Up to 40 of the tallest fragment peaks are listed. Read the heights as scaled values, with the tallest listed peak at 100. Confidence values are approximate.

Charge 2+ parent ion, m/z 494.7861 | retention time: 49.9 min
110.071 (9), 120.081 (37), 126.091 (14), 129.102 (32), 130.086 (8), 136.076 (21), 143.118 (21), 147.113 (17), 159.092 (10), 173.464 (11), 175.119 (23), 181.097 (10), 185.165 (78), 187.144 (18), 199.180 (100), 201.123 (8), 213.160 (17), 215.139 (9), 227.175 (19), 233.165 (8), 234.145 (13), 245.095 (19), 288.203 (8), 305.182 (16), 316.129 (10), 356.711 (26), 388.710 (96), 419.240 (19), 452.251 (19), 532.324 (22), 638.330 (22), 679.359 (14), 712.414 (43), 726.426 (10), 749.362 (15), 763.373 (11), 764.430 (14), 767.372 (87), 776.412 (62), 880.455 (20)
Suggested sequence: VIPM[Oxidation]LPFR
Match confidence: 99%
PTMs: oxidation on M4
Chemical formula: C47H77N11O10S
Precursor error: +0.1 ppm
Bond coverage: 5 of 7
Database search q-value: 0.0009
Labelled peaks: 175.119 = y1+, 419.240 = y3+, 532.324 = y4+, 679.359 = y5+, 776.412 = y6+, 388.710 = y6++, 213.160 = b2+, 712.414 = y6-CH4SO+, 356.711 = y6-CH4SO++, 185.165 = a2+, 120.081 = immonium F

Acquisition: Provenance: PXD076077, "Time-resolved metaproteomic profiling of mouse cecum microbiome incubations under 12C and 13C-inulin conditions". The protease used was trypsin. Spectra were acquired by HCD fragmentation; the instrument was Orbitrap Fusion.